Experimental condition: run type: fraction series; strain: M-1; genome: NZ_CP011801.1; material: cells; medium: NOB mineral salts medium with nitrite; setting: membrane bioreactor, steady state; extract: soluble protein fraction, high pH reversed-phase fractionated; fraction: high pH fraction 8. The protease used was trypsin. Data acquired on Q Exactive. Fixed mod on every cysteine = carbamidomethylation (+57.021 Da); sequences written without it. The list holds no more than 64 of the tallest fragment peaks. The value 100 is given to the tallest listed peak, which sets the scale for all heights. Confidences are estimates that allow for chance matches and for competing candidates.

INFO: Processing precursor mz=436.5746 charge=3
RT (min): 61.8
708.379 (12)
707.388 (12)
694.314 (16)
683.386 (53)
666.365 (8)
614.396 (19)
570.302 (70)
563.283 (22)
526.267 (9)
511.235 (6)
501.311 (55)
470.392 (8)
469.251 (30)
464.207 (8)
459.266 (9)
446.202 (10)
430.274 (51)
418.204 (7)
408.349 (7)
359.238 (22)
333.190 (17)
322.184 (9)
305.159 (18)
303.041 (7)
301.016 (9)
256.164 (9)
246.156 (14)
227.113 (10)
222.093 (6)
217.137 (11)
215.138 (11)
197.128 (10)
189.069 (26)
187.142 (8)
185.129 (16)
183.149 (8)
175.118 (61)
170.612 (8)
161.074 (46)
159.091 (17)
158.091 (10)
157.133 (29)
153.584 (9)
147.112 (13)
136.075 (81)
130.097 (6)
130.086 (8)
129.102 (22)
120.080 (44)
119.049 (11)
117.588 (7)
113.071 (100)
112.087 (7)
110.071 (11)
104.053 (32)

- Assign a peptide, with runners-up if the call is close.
  KGYDVMLAALAR
Confidence in the match: 99%
Alternative assignments: nothing close

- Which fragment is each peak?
    104.053 imm M
  112.087 imm R-NH3
  136.075 imm Y
  158.091 y1-NH3
  175.118 y1
  246.156 y2
  256.164 int LAA
  359.238 y3
  430.274 y4
  446.202 b4-H2O
  464.207 b4
  501.311 y5
  563.283 b5
  614.396 y6
  694.314 b6